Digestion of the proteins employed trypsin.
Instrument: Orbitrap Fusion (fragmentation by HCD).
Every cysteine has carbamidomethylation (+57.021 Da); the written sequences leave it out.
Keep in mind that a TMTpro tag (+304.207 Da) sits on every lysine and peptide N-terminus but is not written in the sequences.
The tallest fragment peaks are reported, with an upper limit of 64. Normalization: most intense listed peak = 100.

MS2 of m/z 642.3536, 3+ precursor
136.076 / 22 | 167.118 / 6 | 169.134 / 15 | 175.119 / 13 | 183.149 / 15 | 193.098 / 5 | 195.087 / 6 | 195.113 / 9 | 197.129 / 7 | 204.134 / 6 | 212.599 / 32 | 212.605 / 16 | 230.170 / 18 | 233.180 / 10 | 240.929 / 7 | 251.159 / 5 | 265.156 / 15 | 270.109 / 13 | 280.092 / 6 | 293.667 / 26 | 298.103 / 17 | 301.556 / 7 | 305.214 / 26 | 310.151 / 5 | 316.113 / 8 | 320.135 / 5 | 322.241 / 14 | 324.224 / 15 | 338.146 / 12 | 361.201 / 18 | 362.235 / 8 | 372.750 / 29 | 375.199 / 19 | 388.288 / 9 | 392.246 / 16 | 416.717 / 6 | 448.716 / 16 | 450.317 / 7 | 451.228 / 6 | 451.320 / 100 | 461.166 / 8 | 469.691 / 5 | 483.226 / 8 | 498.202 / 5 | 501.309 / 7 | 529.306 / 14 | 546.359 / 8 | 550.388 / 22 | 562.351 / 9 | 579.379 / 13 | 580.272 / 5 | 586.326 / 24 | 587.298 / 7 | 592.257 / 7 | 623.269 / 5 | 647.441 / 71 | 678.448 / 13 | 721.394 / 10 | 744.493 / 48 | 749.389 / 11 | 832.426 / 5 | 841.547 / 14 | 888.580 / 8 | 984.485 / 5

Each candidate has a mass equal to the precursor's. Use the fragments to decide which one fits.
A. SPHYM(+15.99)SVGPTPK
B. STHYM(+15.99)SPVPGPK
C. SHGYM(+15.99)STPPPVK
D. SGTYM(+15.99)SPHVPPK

Answer: C

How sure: 99%
Explained peaks:
* 451.32 = y1
* 550.39 = y2
* 647.44 = y3
* 324.22 = y3^2
* 744.49 = y4
* 372.75 = y4^2
* 841.55 = y5
* 392.25 = b1
* 529.31 = b2
* 265.16 = b2^2
* 586.33 = b3
* 293.67 = b3^2
* 749.39 = b4
* 375.20 = b4^2
* 448.72 = b5^2
* 832.43 = b5-CH4SO
* 483.23 = b6-H2O^2
* 501.31 = a2
* 721.39 = a4
* 167.12 = internal PP-CO
* 169.13 = internal PV-CO
* 195.09 = internal HG
* 195.11 = internal PP
* 197.13 = internal PV
* 136.08 = immonium Y
* 305.21 = intact tag